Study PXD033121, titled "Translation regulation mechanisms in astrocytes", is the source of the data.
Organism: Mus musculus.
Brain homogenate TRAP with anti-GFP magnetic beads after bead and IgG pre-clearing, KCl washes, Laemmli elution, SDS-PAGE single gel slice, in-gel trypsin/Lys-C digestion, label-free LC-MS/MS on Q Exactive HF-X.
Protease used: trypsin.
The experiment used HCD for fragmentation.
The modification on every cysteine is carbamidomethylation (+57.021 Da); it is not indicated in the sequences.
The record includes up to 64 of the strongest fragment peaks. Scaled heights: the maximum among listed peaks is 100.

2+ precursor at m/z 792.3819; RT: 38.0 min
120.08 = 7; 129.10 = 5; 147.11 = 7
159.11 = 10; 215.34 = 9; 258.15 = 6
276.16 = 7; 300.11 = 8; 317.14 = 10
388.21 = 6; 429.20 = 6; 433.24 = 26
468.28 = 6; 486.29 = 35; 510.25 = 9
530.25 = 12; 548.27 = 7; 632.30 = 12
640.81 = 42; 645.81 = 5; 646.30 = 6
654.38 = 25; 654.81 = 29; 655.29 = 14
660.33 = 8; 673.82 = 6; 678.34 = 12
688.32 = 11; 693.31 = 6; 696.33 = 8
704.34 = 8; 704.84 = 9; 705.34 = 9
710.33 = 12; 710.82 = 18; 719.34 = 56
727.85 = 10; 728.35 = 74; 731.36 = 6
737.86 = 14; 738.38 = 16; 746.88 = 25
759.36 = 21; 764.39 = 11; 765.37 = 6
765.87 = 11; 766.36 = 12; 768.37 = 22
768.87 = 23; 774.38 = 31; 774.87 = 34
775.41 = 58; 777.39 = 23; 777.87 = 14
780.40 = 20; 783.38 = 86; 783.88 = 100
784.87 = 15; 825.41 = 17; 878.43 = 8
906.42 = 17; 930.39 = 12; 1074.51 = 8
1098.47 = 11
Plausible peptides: unassigned